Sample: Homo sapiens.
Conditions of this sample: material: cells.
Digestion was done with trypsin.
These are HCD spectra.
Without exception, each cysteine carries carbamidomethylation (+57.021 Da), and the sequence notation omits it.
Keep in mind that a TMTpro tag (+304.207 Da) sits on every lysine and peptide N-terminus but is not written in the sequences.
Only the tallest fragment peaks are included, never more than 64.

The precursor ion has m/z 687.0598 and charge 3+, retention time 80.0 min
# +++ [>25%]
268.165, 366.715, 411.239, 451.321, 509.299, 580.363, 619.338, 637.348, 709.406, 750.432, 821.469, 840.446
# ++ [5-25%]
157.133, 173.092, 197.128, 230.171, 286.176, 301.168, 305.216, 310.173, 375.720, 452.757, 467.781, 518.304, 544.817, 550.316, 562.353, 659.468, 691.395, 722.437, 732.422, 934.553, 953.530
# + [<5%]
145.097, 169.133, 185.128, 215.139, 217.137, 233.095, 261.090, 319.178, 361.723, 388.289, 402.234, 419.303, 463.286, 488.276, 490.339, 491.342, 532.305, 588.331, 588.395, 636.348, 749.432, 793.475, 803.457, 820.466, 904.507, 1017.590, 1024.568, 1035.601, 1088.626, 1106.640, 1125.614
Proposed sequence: GTSSIAITALMEEK
Estimated confidence: very high
Modified residues: only the fixed ones
Calculated monoisotopic mass: 2058.1528 Da
Precursor error: +2.3 ppm
Explained intensity: 70%
Backbone bonds with an ion: 12 of 13
Protein: E3 ubiquitin-protein ligase RBBP6 (RBBP6, Q7Z6E9)
Precursor neutral mass: 2058.158 Da
Stretches of unproven order: G1-T2
Assignments:
ion	m/z
TA-CO internal	145.097
IA-CO internal	157.133
TA internal	173.092
IA internal	185.128
IT-H2O internal	197.128
IT internal	215.139
ME-CO internal	233.095
ME internal	261.090
AIT-H2O internal	268.165
AIT internal	286.176
whole tag	305.216
y1	451.321
b2	463.286
b3-H2O	532.305
b3	550.316
y2-H2O	562.353
y2	580.363
b4-H2O	619.338
b4	637.348
y3-H2O	691.395
y3	709.406
a5	722.437
b5-H2O	732.422
b5	750.432
a6	793.475
b6-H2O	803.457
b6	821.469
y4	840.446
b7	934.553
y5	953.530
b8-H2O	1017.590
y6	1024.568
b8	1035.601
b9-H2O	1088.626
b9	1106.640
y7	1125.614